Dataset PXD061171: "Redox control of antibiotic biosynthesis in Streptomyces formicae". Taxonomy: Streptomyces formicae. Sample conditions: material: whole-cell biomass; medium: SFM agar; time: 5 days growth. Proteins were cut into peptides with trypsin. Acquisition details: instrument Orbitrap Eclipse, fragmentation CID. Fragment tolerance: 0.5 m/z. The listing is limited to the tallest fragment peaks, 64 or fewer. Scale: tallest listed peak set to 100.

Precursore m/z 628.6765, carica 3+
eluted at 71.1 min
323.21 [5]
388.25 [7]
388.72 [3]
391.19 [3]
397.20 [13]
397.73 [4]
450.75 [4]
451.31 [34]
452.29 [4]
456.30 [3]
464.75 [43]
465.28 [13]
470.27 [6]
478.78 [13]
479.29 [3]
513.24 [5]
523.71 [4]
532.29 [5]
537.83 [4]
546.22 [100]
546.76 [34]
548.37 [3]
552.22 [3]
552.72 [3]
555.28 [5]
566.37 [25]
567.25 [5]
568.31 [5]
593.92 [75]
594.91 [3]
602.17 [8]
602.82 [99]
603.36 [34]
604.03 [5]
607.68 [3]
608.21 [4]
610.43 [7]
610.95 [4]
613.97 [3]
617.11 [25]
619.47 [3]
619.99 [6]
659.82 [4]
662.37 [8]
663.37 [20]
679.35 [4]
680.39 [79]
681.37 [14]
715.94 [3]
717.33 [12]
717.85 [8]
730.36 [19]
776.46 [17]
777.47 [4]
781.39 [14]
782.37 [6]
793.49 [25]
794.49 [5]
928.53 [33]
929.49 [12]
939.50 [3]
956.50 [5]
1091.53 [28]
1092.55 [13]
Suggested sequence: [+304.2071]-YAAGNFYINDK[+304.2071] - 99%
Modifications: a TMTpro tag on the N-terminus and a TMTpro tag on K11; Theoretical neutral mass: 1883.0074 Da; Error: +0.1 ppm; Observed mass: 1883.008 Da; Residues whose order the peaks leave open: Y1-A3, G4-N5
Annotated peaks: {"y(1)": 451.31, "y(2)": 566.37, "y(3)": 680.39, "y(4)": 793.49, "y(4)^2": 397.20, "y(5)": 956.50, "y(5)^2": 478.78, "y(6)^2": 552.22, "b(3)": 610.43, "b(5)": 781.39, "b(5)^2": 391.19, "b(6)": 928.53, "b(6)^2": 464.75, "b(7)": 1091.53, "b(7)^2": 546.22, "b(8)^2": 602.82, "b(9)^2": 659.82, "b(10)^2": 717.33, "y(2)-H2O": 548.37, "y(3)-H2O": 662.37, "y(3)-NH3": 663.37, "y(4)-NH3": 776.46, "y(5)-NH3": 939.50, "b(8)-H2O^2": 593.92, "y(1) 13C": 452.29, "y(2) 13C": 567.25, "y(3) 13C": 681.37, "y(4)-NH3 13C": 777.47, "b(5) 13C": 782.37, "y(4) 13C": 794.49, "b(6) 13C": 929.49, "b(7) 13C": 1092.55}